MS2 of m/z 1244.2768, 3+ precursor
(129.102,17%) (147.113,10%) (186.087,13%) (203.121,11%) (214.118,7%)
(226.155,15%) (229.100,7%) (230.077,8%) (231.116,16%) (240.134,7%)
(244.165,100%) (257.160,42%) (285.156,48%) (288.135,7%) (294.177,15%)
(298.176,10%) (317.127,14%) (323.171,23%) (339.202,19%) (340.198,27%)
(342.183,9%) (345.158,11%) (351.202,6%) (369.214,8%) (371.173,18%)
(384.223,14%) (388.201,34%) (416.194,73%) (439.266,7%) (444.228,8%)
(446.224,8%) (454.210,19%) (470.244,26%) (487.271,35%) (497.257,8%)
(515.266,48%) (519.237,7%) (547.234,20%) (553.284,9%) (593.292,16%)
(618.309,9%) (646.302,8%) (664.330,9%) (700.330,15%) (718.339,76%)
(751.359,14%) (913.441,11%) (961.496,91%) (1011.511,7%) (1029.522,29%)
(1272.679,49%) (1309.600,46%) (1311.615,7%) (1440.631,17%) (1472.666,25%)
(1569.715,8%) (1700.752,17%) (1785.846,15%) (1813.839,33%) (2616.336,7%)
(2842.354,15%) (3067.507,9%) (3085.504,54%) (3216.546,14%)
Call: AGGVMVMPEGADTVSRPSPDYPMLPTIPLSAFSDPK (prob. 0.90)
Formula: C165H260N40O52S3 | Theoretical neutral mass: 3729.8092 Da | Error: -0.2 ppm | Order not fixed by the main ion series: A1-G3, P8-D12, T13-L24, P25-I27, P28-L29, S33-D34
Peaks accounted for:
y1+	147.113
y2+	244.165
y4+	446.224
y5+	593.292
y6+	664.330
y7+	751.359
y9+	961.496
y12+	1272.679
y24+	2616.336
y29+	3085.504
y30+	3216.546
b3+	186.087
b4+	285.156
b5+	416.194
b6+	515.266
b7+	646.302
b30+	3067.507
y1-H2O+	129.102
y2-H2O+	226.155
y19-H2O++	1029.522
b6-H2O+	497.257
a4+	257.160
a5+	388.201
a6+	487.271
a7+	618.309
internal-VM-CO	203.121
internal-GGV	214.118
internal-MP	229.100
internal-VM	231.116
internal-GVM	288.135
internal-PLS	298.176
internal-PML	342.183
internal-GGVM	345.158
internal-PLSA	369.214

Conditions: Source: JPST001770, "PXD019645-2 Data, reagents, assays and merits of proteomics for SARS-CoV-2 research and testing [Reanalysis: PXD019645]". The digest was prepared with trypsin. For these measurements the instrument was Orbitrap Fusion Lumos.